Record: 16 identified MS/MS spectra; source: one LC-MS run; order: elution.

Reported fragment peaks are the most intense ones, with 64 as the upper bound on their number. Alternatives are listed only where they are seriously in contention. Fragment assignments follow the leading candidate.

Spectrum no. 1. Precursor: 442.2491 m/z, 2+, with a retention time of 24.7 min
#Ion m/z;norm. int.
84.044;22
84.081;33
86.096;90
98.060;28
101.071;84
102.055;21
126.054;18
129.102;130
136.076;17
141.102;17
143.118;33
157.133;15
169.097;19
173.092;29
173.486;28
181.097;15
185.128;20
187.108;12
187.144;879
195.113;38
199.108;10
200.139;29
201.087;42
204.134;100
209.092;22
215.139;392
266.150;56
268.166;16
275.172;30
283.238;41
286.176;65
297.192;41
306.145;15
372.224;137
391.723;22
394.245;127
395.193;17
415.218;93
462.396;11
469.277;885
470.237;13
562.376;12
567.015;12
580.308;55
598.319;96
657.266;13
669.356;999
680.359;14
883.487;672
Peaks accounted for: 204.134 is y2+, 275.172 is y3+, 372.224 is y4+, 469.277 is y5+, 598.319 is y6+, 669.356 is y7+, 391.723 is y8++, 215.139 is b2+, 286.176 is b3+, 415.218 is b4+, 680.359 is b7+, 187.108 is y2-NH3+, 580.308 is y6-H2O+, 268.166 is b3-H2O+, 187.144 is a2+, 883.487 is precursor+, 141.102 is int(PA-CO), 157.133 is int(LA-CO), 169.097 is int(PA), 173.092 is int(AE-CO), 185.128 is int(LA), 195.113 is int(PP), 200.139 is int(AK), 201.087 is int(AE), 266.150 is int(PPA), 297.192 is int(PAK), 394.245 is int(PPAK), 395.193 is int(AEPP), 84.044 is immonium E-H2O, 84.081 is immonium K-NH3, 86.096 is immonium L/I, 102.055 is immonium E
Leading candidate: TLAEPPAKG
Certainty: 0.99
Calculated monoisotopic mass: 882.4811 Da; Bond coverage: 7 of 8

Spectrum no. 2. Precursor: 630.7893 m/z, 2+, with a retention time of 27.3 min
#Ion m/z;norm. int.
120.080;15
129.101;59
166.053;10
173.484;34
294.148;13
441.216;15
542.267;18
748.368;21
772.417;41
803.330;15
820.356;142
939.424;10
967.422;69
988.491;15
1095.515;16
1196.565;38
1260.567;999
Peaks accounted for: 166.053 is y1+, 294.148 is y2+, 441.216 is y3+, 542.267 is b4+, 820.356 is b6+, 967.422 is b7+, 1095.515 is b8+, 803.330 is b6-NH3+, 939.424 is a7+, 1260.567 is precursor+, 120.080 is immonium F
Leading candidate: RQQEYDFKM(ox)
Certainty: 0.99
Calculated monoisotopic mass: 1259.5605 Da; Bond coverage: 4 of 8

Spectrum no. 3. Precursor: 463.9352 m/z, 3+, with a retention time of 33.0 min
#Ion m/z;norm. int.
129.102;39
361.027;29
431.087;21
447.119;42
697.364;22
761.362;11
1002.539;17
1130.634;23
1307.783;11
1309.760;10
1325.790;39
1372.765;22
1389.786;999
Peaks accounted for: 761.362 is b6+, 1002.539 is b8+, 1130.634 is b9+, 697.364 is b6-CH4SO+, 1389.786 is precursor+
Leading candidate: RLM(ox)QTDKLKQL
Certainty: 0.90
Calculated monoisotopic mass: 1388.7810 Da; Bond coverage: 3 of 10

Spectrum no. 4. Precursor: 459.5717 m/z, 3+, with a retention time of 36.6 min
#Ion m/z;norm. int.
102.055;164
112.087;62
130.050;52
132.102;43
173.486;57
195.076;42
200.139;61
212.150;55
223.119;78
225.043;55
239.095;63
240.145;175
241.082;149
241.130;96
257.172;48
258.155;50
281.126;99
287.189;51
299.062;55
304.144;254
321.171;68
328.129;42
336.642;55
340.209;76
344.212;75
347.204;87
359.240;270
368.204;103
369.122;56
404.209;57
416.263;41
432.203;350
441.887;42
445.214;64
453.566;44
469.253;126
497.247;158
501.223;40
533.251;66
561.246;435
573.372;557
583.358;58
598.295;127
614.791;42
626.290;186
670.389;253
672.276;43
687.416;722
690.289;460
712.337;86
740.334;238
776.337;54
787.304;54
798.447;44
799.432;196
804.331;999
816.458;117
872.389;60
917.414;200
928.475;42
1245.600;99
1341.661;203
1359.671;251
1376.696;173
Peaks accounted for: 132.102 is y1+, 359.240 is y3+, 573.372 is y5+, 287.189 is y5++, 687.416 is y6+, 344.212 is y6++, 816.458 is y7+, 304.144 is b2+, 432.203 is b3+, 561.246 is b4+, 281.126 is b4++, 690.289 is b5+, 804.331 is b6+, 917.414 is b7+, 1245.600 is b10+, 670.389 is y6-NH3+, 798.447 is y7-H2O+, 799.432 is y7-NH3+, 928.475 is y8-NH3+, 240.145 is b2-CH4SO+, 368.204 is b3-CH4SO+, 497.247 is b4-CH4SO+, 626.290 is b5-CH4SO+, 672.276 is b5-H2O+, 336.642 is b5-H2O++, 740.334 is b6-CH4SO+, 787.304 is b6-NH3+, 501.223 is b8-NH3++, 614.791 is b10-NH3++, 404.209 is a3+, 533.251 is a4+, 776.337 is a6+, 453.566 is precursor-H2O+++, 1376.696 is precursor+, 258.155 is int(TR), 102.055 is immonium E, 112.087 is immonium R-NH3
Leading candidate: RM(ox)QEENITRAL
Certainty: 0.99
Calculated monoisotopic mass: 1375.6878 Da; Bond coverage: 8 of 10

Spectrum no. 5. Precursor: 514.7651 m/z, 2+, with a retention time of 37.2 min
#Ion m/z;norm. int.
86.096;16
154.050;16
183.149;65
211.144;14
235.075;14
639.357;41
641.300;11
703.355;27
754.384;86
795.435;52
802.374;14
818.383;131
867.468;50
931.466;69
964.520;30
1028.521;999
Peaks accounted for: 703.355 is y6+, 818.383 is y7+, 931.466 is y8+, 211.144 is b2+, 639.357 is y6-CH4SO+, 754.384 is y7-CH4SO+, 867.468 is y8-CH4SO+, 183.149 is a2+, 1028.521 is precursor+, 86.096 is immonium L/I
Leading candidate: PLDGRPM(ox)NI
Certainty: 0.90
Calculated monoisotopic mass: 1027.5121 Da; Bond coverage: 3 of 8

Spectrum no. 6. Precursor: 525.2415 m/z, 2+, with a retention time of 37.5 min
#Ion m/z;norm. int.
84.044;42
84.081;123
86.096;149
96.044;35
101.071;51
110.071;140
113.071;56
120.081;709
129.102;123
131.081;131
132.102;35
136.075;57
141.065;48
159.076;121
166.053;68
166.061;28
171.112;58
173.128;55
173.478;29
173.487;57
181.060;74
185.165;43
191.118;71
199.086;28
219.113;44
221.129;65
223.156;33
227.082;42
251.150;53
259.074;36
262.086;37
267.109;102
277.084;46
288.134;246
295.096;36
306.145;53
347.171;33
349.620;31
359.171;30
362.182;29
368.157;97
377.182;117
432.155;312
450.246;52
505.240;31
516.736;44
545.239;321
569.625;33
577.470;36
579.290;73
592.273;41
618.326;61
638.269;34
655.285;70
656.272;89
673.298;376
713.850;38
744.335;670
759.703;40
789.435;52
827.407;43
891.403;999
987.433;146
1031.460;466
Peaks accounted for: 166.053 is y1+, 295.096 is y2+, 432.155 is y3+, 545.239 is y4+, 673.298 is y5+, 744.335 is y6+, 891.403 is y7+, 159.076 is b2+, 306.145 is b3+, 377.182 is b4+, 505.240 is b5+, 618.326 is b6+, 277.084 is y2-H2O+, 368.157 is y3-CH4SO+, 655.285 is y5-H2O+, 656.272 is y5-NH3+, 827.407 is y7-CH4SO+, 141.065 is b2-H2O+, 288.134 is b3-H2O+, 359.171 is b4-H2O+, 131.081 is a2+, 191.118 is int(FA-CO), 219.113 is int(FA), 223.156 is int(IH-CO), 251.150 is int(IH), 267.109 is int(HE), 347.171 is int(FAQ), 450.246 is int(AQIH), 84.044 is immonium E-H2O, 86.096 is immonium L/I, 101.071 is immonium Q, 110.071 is immonium H, 120.081 is immonium F
Leading candidate: GTFAQIHEM(ox)
Certainty: 0.99
Calculated monoisotopic mass: 1048.4648 Da; Bond coverage: 7 of 8

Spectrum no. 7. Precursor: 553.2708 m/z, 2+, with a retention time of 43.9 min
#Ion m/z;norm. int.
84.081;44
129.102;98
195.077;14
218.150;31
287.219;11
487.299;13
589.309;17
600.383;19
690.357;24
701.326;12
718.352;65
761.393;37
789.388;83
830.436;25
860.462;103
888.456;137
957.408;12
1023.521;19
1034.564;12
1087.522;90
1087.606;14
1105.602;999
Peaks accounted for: 487.299 is y4+, 600.383 is y5+, 830.436 is y7+, 957.408 is b8-NH3+
Leading candidate: QM(ox)DDLRAQI
Certainty: 0.90
Calculated monoisotopic mass: 1104.5234 Da; Bond coverage: 3 of 8

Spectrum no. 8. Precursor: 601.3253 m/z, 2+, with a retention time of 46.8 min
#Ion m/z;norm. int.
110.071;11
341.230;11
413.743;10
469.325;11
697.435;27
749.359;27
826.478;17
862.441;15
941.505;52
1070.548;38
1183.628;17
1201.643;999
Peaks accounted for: 341.230 is b3+, 469.325 is b4+, 697.435 is b6+, 826.478 is b7+, 413.743 is b7++, 941.505 is b8+, 1070.548 is b9+, 1201.643 is precursor+
Leading candidate: RLAKLDEDEL
Certainty: 0.90
Calculated monoisotopic mass: 1200.6350 Da; Bond coverage: 6 of 9

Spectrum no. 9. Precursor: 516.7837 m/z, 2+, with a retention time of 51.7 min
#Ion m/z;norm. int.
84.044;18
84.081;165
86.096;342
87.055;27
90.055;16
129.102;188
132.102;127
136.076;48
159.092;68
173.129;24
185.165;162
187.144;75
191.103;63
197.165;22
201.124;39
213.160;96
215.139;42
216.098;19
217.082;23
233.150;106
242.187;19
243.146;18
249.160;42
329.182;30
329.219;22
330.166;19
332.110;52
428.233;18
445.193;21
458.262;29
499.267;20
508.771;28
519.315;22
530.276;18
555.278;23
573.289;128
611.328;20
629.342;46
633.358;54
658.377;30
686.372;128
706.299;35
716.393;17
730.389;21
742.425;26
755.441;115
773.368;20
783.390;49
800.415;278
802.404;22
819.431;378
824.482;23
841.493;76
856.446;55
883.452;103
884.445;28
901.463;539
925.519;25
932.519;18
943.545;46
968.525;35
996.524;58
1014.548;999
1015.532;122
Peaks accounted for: 132.102 is y1+, 233.150 is y2+, 242.187 is b2+, 329.219 is b3+, 458.262 is b4+, 573.289 is b5+, 686.372 is b6+, 800.415 is b7+, 901.463 is b8+, 215.139 is y2-H2O+, 329.182 is y3-H2O+, 330.166 is y3-NH3+, 773.368 is y7-H2O+, 555.278 is b5-H2O+, 783.390 is b7-NH3+, 883.452 is b8-H2O+, 884.445 is b8-NH3+, 658.377 is a6+, 332.110 is int(SED), 445.193 is int(LSED), 84.044 is immonium E-H2O, 84.081 is immonium K-NH3, 86.096 is immonium L/I, 87.055 is immonium N
Leading candidate: KLSEDLNTI
Certainty: 0.99
Calculated monoisotopic mass: 1031.5499 Da; Bond coverage: 7 of 8

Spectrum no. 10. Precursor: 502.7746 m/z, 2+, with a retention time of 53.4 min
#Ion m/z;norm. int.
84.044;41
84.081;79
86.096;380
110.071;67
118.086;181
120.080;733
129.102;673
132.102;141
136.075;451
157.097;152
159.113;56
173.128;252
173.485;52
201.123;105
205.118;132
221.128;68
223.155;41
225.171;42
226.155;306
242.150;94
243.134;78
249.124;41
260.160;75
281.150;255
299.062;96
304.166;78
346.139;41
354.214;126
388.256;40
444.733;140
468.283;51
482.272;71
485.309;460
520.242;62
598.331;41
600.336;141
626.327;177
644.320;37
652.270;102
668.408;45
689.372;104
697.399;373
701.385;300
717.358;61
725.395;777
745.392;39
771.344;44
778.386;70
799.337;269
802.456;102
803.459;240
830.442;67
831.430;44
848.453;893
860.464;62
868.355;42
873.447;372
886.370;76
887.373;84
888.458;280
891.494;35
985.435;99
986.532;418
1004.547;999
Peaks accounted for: 132.102 is y1+, 260.160 is y2+, 388.256 is y3+, 485.309 is y4+, 600.336 is y5+, 701.385 is y6+, 848.453 is y7+, 157.097 is b2+, 304.166 is b3+, 520.242 is b5+, 745.392 is b7+, 873.447 is b8+, 242.150 is y2-H2O+, 243.134 is y2-NH3+, 468.283 is y4-NH3+, 830.442 is y7-H2O+, 831.430 is y7-NH3+, 129.102 is a2+, 1004.547 is precursor+, 354.214 is int(PKQ), 84.044 is immonium Q-NH3, 84.081 is immonium K-NH3, 86.096 is immonium L/I, 120.080 is immonium F
Leading candidate: GVFTDPKQI
Certainty: 0.99
Calculated monoisotopic mass: 1003.5338 Da; Bond coverage: 7 of 8
Probably mixed in: RLPDSGVYV (2+), giving 118.086 is y1+, 281.150 is y2+, 482.272 is b4+, 626.327 is b6+, 725.395 is b7+, 888.458 is b8+

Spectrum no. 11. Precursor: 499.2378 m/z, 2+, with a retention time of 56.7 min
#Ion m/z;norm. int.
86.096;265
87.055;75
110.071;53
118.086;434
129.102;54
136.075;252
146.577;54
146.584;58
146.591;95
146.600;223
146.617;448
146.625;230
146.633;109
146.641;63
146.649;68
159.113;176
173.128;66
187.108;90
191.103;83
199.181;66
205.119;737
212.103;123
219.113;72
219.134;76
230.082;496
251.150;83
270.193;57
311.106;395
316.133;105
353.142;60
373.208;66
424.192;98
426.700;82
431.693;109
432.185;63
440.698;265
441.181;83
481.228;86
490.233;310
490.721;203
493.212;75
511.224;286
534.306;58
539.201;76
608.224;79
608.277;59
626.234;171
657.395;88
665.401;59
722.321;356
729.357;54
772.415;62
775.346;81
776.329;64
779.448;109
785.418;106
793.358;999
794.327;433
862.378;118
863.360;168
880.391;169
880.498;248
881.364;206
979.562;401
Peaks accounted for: 118.086 is y1+, 205.119 is y2+, 311.106 is b2+, 424.192 is b3+, 511.224 is b4+, 608.277 is b5+, 722.321 is b6+, 793.358 is b7+, 880.391 is b8+, 187.108 is y2-H2O+, 493.212 is b4-H2O+, 729.357 is b7-CH4SO+, 775.346 is b7-H2O+, 776.329 is b7-NH3+, 862.378 is b8-H2O+, 863.360 is b8-NH3+, 490.233 is precursor-H2O++, 490.721 is precursor-NH3++, 212.103 is int(PN), 86.096 is immonium L/I, 87.055 is immonium N, 136.075 is immonium Y
Leading candidate: YM(ox)LSPNASV
Certainty: 0.99
Calculated monoisotopic mass: 996.4586 Da; Bond coverage: 7 of 8
Probably mixed in: YM(ox)PMSPASV (2+), giving 373.208 is y4+, 539.201 is b4+, 626.234 is b5+, 794.327 is b7+

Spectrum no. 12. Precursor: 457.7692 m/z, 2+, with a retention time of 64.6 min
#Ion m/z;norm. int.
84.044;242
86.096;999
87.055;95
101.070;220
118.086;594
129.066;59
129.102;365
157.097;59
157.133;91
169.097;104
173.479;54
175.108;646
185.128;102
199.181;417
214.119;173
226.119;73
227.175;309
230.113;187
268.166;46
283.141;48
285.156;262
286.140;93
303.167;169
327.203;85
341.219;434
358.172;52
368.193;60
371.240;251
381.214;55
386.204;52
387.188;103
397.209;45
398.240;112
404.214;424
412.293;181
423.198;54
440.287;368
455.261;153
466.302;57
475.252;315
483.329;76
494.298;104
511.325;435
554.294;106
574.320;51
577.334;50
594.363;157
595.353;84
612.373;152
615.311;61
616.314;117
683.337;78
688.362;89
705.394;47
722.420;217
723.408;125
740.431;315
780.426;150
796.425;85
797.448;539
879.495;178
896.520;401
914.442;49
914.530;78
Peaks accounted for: 118.086 is y1+, 175.108 is y2+, 303.167 is y3+, 404.214 is y4+, 475.252 is y5+, 574.320 is y6+, 688.362 is y7+, 227.175 is b2+, 341.219 is b3+, 440.287 is b4+, 511.325 is b5+, 612.373 is b6+, 740.431 is b7+, 797.448 is b8+, 157.097 is y2-H2O+, 285.156 is y3-H2O+, 286.140 is y3-NH3+, 386.204 is y4-H2O+, 387.188 is y4-NH3+, 494.298 is b5-NH3+, 594.363 is b6-H2O+, 722.420 is b7-H2O+, 723.408 is b7-NH3+, 780.426 is b8-NH3+, 199.181 is a2+, 412.293 is a4+, 483.329 is a5+, 914.530 is precursor+, 214.119 is int(NV), 230.113 is int(TQ), 327.203 is int(LNV), 358.172 is int(ATQG), 398.240 is int(LNVA), 84.044 is immonium Q-NH3, 86.096 is immonium L/I, 87.055 is immonium N, 101.070 is immonium Q
Leading candidate: LLNVATQGV
Certainty: 0.99
Calculated monoisotopic mass: 913.5233 Da; Bond coverage: 7 of 8

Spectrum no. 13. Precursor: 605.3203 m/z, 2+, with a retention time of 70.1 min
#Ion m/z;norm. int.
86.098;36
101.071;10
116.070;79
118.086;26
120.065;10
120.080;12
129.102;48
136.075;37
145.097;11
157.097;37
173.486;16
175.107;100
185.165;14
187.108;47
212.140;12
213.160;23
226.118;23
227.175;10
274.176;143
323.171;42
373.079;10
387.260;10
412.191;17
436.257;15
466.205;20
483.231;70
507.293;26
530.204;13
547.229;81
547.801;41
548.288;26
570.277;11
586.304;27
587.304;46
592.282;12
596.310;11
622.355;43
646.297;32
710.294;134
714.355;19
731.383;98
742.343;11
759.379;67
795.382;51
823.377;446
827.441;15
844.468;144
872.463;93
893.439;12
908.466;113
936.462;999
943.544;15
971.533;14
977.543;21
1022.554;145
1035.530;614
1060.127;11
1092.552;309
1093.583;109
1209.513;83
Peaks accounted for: 118.086 is y1+, 175.107 is y2+, 274.176 is y3+, 387.260 is y4+, 547.229 is b5+, 710.294 is b6+, 823.377 is b7+, 412.191 is b7++, 936.462 is b8+, 1035.530 is b9+, 1092.552 is b10+, 157.097 is y2-H2O+, 483.231 is b5-CH4SO+, 530.204 is b5-NH3+, 646.297 is b6-CH4SO+, 759.379 is b7-CH4SO+, 872.463 is b8-CH4SO+, 971.533 is b9-CH4SO+, 795.382 is a7+, 908.466 is a8+, 596.310 is precursor-H2O++, 185.165 is int(IV-CO), 213.160 is int(IV), 227.175 is int(LI), 86.098 is immonium L/I, 136.075 is immonium Y
Leading candidate: RAM(ox)GDYLIVGV
Certainty: 0.99
Calculated monoisotopic mass: 1208.6223 Da; Bond coverage: 6 of 10

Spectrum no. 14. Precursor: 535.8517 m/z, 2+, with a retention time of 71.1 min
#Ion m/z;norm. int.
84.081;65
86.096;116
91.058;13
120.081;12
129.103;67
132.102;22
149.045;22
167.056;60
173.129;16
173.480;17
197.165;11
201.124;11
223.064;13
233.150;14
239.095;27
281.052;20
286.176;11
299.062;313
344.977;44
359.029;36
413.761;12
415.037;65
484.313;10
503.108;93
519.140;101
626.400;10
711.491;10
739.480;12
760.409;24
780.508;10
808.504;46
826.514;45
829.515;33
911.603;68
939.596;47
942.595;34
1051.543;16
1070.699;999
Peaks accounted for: 132.102 is y1+, 829.515 is y7+, 942.595 is y8+, 626.400 is b5+, 739.480 is b6+, 826.514 is b7+, 413.761 is b7++, 939.596 is b8+, 808.504 is b7-H2O+, 711.491 is a6+, 911.603 is a8+, 1070.699 is precursor+, 84.081 is immonium K-NH3, 86.096 is immonium L/I
Leading candidate: KILRDLSIL
Certainty: 0.90
Calculated monoisotopic mass: 1069.6859 Da; Bond coverage: 6 of 8

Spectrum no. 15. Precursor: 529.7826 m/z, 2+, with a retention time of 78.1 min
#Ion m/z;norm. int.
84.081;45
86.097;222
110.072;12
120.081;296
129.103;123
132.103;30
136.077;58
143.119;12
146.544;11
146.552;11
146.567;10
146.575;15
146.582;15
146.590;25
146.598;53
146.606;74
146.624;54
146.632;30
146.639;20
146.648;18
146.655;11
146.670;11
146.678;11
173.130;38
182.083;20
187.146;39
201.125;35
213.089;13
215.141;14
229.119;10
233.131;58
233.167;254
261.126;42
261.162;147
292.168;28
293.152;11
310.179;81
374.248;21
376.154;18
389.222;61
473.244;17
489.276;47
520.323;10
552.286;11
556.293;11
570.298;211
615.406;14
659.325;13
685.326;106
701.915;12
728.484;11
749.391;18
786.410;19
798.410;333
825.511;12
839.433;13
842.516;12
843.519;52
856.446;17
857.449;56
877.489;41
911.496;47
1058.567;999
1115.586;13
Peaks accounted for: 182.083 is y1+, 310.179 is y2+, 473.244 is y3+, 570.298 is y4+, 685.326 is y5+, 798.410 is y6+, 911.496 is y7+, 261.162 is b2+, 374.248 is b3+, 489.276 is b4+, 749.391 is b6+, 877.489 is b7+, 292.168 is y2-H2O+, 293.152 is y2-NH3+, 552.286 is y4-H2O+, 233.167 is a2+, 1058.567 is precursor+, 201.125 is int(LD-CO), 213.089 is int(DP), 229.119 is int(LD), 233.131 is int(PY-CO), 261.126 is int(PY), 376.154 is int(DPY), 389.222 is int(PYK), 84.081 is immonium K-NH3, 86.097 is immonium L/I, 120.081 is immonium F, 136.077 is immonium Y
Leading candidate: FLLDPYKY
Certainty: 0.99
Calculated monoisotopic mass: 1057.5484 Da; Bond coverage: 7 of 7

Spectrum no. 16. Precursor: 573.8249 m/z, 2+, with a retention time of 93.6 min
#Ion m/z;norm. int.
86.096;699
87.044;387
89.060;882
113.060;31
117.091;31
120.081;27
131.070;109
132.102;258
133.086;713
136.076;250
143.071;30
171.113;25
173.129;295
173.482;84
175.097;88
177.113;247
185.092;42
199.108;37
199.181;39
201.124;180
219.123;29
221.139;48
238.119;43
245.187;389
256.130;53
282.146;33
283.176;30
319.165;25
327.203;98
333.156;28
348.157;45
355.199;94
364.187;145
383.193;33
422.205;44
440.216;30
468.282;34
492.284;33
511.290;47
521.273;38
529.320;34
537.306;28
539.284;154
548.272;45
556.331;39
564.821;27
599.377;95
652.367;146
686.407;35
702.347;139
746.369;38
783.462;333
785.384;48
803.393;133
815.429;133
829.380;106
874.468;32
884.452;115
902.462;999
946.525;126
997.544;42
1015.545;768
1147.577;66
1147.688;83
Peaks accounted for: 132.102 is y1+, 245.187 is y2+, 599.377 is y6+, 686.407 is y7+, 783.462 is y8+, 946.525 is y9+, 201.124 is b2+, 364.187 is b3+, 548.272 is b5+, 746.369 is b7+, 803.393 is b8+, 902.462 is b9+, 1015.545 is b10+, 785.384 is b8-H2O+, 884.452 is b9-H2O+, 997.544 is b10-H2O+, 173.129 is a2+, 874.468 is a9+, 564.821 is precursor-H2O++, 171.113 is int(PT-CO), 185.092 is int(PS), 199.108 is int(PT), 238.119 is int(PTG-H2O), 256.130 is int(PTG), 282.146 is int(PSP), 348.157 is int(YPS), 355.199 is int(PTGV), 383.193 is int(PSPT), 440.216 is int(PSPTG), 468.282 is int(PTGVL), 539.284 is int(PSPTGV), 86.096 is immonium L/I, 136.076 is immonium Y
Leading candidate: SIYPSPTGVLI
Certainty: 0.99
Calculated monoisotopic mass: 1145.6332 Da; Bond coverage: 8 of 10

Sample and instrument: This one is from Homo sapiens. Sample conditions: run type: fraction series; strain: SK-N-MC expressing HLA-A*02:01; material: cells; health: Ewing sarcoma; treatment: untreated; extract: HLA class I peptides (bb7.2 immunoprecipitation); fraction: 8. Enzyme field: none; sample not digested. Tandem mass spectra were obtained on Orbitrap Fusion.